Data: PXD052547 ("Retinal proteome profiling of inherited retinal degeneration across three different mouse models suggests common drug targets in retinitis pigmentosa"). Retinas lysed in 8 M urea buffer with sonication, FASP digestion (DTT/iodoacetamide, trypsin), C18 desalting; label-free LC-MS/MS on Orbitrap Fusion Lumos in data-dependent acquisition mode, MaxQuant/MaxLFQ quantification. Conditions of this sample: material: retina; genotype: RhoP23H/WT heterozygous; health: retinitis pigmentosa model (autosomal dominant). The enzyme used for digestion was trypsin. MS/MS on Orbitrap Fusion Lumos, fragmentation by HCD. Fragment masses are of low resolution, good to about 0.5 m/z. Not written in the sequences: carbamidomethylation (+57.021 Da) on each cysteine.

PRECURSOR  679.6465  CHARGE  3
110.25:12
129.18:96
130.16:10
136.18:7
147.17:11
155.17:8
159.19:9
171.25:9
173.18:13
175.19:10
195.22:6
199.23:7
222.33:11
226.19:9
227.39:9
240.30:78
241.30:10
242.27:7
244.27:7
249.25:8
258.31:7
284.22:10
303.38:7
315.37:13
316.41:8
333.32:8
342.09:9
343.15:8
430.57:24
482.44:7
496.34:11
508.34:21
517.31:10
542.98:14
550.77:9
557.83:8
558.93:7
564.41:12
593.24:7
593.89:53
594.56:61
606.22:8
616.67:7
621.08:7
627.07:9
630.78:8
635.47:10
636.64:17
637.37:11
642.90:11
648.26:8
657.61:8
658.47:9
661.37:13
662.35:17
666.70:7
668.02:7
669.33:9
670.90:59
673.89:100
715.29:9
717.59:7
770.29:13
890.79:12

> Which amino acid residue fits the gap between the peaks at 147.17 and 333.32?
The distance between the peaks is 186.15, which fits the residue mass of tryptophan (W), 186.08.

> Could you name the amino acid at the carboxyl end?
Residue: lysine (K).

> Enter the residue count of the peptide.
17 residues in total.

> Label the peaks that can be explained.
y1 +K	147.17
y2 +W	333.32
y4 +SP	517.31
y10^2	642.90
y15^2	890.79
y15^3	593.89
b2 +EK	258.31
b11^2	616.67
y1-18	129.18
precursor-18^3	673.89
immonium H	110.25
immonium W	159.19

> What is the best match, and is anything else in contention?
EKPGPEDNLHDQCSPWK - very high

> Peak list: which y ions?
y1, y2, y4, y10 and y15.

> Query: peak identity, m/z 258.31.
m/z 258.31 is due to b2, that is, the first 2 residues (EK), charge 1+.

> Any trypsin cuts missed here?
It has none.